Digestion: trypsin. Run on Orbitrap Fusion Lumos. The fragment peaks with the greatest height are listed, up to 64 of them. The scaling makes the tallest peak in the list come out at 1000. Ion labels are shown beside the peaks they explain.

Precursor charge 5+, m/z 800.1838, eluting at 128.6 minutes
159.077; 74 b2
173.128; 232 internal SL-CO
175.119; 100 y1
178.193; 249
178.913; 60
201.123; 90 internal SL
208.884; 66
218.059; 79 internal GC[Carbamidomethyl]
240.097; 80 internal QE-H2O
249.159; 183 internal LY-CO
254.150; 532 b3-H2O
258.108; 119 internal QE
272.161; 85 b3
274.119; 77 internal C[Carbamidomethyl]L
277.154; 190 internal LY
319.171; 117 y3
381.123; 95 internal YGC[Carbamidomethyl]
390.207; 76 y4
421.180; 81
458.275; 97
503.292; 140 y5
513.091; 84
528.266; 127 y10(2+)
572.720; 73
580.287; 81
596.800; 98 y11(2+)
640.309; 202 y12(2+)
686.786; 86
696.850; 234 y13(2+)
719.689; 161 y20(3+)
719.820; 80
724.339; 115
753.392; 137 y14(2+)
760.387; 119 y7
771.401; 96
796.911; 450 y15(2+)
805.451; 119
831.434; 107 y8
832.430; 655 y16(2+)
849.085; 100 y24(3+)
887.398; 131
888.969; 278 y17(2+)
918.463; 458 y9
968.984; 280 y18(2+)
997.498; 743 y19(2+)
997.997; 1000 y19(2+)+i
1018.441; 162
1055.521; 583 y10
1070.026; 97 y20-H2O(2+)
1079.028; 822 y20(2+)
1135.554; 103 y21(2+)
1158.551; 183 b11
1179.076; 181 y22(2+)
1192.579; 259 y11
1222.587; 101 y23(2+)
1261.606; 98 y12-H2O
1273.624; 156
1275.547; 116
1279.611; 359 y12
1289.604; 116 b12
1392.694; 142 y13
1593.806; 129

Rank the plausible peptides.
* ASLYLSTHNGNMYTSSLYGC[Carbamidomethyl]LASLLSHHSAQELAGSR: very high

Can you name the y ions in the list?
y1, y3, y4, y5, y7, y8, y9, y10, y11, y12, y13, y14, y15, y16, y17, y18, y19, y20, y21, y22, y23 and y24.

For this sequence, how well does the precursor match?
Theory gives m/z 800.1852; the error is then -1.7 ppm.

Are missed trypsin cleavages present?
No site was missed.